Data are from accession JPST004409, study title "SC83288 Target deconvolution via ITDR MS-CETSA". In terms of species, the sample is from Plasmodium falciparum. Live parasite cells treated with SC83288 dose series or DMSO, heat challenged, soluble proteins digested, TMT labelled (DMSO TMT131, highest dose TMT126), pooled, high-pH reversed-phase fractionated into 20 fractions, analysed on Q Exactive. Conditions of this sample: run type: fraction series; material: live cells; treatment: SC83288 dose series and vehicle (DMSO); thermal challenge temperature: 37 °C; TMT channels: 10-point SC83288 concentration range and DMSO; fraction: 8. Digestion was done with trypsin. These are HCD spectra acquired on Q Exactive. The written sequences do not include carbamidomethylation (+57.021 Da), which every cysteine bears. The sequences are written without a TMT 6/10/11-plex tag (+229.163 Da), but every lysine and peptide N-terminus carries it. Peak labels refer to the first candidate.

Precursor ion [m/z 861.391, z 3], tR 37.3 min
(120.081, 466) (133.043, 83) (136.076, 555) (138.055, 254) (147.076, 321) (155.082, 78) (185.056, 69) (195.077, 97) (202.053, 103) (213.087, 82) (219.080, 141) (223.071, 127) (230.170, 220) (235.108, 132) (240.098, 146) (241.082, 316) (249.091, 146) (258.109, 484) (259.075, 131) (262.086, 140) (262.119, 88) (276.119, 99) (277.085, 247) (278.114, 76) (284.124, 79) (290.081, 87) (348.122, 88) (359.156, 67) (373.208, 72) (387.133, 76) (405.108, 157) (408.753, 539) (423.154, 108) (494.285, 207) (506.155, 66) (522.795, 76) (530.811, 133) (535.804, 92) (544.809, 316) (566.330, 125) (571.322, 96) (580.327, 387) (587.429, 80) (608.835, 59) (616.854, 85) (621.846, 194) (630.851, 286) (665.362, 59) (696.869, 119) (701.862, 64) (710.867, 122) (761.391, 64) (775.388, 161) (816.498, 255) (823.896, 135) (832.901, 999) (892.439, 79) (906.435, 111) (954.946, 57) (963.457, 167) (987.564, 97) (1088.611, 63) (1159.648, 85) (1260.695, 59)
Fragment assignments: 147.08 y1 | 276.12 y2 | 423.15 y3 | 587.43 b1 | 816.50 b3 | 408.75 b3²⁺ | 987.56 b5 | 494.29 b5²⁺ | 1088.61 b6 | 544.81 b6²⁺ | 1159.65 b7 | 580.33 b7²⁺ | 1260.70 b8 | 630.85 b8²⁺ | 710.87 b9²⁺ | 775.39 b10²⁺ | 832.90 b11²⁺ | 906.44 b12²⁺ | 963.46 b13²⁺ | 258.11 y2-H2O | 359.16 y3-CH4SO | 535.80 b6-H2O²⁺ | 571.32 b7-H2O²⁺ | 621.85 b8-H2O²⁺ | 701.86 b9-H2O²⁺ | 823.90 b11-H2O²⁺ | 954.95 b13-NH3²⁺ | 219.08 int(AM(ox)) | 235.11 int(YA) | 249.09 int(M(ox)E-CO) | 259.08 int(M(ox)E-H2O) | 262.09 int(TC) | 262.12 int(FN) | 277.09 int(M(ox)E) | 278.11 int(NY) | 290.08 int(CE) | 348.12 int(AM(ox)E) | 405.11 int(CED) | 506.16 int(TCED) | 120.08 imm F | 133.04 imm C(cam) | 136.08 imm Y | 230.17 cleaved tag
Sequences that fit:
1. KNDGNTATCEDFNYAM(ox)EQ (0.99)
Mods: oxidation on M16; Explained intensity: 79%; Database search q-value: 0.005; Protein's organism: Plasmodium falciparum; Cleavage: one end was not made by the enzyme; Stretches of unproven order: N2-D3, G4-N5, Y14-A15